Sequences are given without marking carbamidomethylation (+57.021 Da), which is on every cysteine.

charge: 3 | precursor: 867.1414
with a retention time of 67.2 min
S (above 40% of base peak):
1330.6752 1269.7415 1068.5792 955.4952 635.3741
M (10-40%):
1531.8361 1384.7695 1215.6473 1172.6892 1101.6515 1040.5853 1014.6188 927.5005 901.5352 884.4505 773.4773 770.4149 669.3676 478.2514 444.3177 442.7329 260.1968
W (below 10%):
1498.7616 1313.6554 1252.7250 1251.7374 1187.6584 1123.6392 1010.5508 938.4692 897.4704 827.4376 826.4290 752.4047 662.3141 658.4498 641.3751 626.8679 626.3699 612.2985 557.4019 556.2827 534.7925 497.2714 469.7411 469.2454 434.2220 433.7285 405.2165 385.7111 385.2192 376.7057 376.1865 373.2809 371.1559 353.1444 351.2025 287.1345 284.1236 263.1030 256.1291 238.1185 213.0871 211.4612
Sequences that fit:
- RIDGNLTGGAIFDPASLQDTLALLK: 99%
Matched intensity: 96% | Protein: Malonyl CoA-acyl carrier protein transacylase (fabD, Q0K8M0) | Residues: 285-309 | Protein's organism: Cupriavidus necator | Residues whose order the peaks leave open: R1-D3, G4-N5, L24-K25
Peak annotations:
* 213.0871 = internal DP
* 238.1185 = internal PAS-H2O
* 256.1291 = internal PAS
* 260.1968 = y2+
* 263.1030 = internal FD
* 284.1236 = internal DPA
* 287.1345 = internal TGGA
* 371.1559 = internal DPAS
* 373.2809 = y3+
* 376.1865 = internal IFD
* 376.7057 = b7-H2O++
* 385.2192 = b3+
* 385.7111 = b7++
* 405.2165 = b8-H2O++
* 433.7285 = b9-H2O++
* 434.2220 = b9-NH3++
* 442.7329 = b9++
* 444.3177 = y4+
* 469.2454 = b10-H2O++
* 469.7411 = b10-NH3++
* 478.2514 = b10++
* 497.2714 = internal PASLQ
* 534.7925 = b11++
* 556.2827 = b5+
* 557.4019 = y5+
* 612.2985 = internal PASLQD
* 626.3699 = y12-H2O++
* 626.8679 = y12-H2O++ M+1
* 635.3741 = y12++
* 641.3751 = a6+
* 658.4498 = y6+
* 669.3676 = b6+
* 752.4047 = b7-H2O+
* 770.4149 = b7+
* 773.4773 = y7+
* 827.4376 = b8+
* 884.4505 = b9+
* 901.5352 = y8+
* 927.5005 = a10+
* 938.4692 = b10-NH3+
* 955.4952 = b10+
* 1014.6188 = y9+
* 1040.5853 = a11+
* 1068.5792 = b11+
* 1101.6515 = y10+
* 1172.6892 = y11+
* 1187.6584 = a12+
* 1215.6473 = b12+
* 1251.7374 = y12-H2O+
* 1252.7250 = y12-NH3+
* 1269.7415 = y12+
* 1313.6554 = b13-NH3+
* 1330.6752 = b13+
* 1384.7695 = y13+
* 1498.7616 = b15+
* 1531.8361 = y14+

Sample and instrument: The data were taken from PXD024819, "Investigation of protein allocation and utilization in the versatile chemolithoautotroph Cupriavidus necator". The sample was prepared from Cupriavidus necator H16. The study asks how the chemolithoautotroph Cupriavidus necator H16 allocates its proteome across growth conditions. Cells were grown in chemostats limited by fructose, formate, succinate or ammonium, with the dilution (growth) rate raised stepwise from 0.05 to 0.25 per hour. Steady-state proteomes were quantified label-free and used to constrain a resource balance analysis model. Sample details: strain: H16 (DSM 428); genome: GCA_000009285.2; material: whole cells; setting: chemostat steady state; medium: minimal medium, ammonium limitation (fructose carbon source); dilution rate: 0.25 per hour. Proteins were cut into peptides with trypsin. Instrument and fragmentation method: Q Exactive HF, HCD.